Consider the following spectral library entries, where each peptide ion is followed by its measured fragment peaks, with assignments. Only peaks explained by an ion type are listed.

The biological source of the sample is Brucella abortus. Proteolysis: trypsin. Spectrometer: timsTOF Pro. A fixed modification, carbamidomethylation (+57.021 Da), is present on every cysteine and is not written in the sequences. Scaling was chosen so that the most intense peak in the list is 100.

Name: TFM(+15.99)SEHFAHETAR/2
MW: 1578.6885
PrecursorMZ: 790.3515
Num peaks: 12
221.129 5 a2+
476.247 14 y4+
483.189 7 b4+
549.263 3 y9++
613.303 14 y5+
657.285 4 y11-H2O++
666.300 4 y11++
684.344 33 y6+
749.280 3 b6+
831.413 8 y7+
968.476 16 y8+
1579.702 100 prec+
Conf.: 99%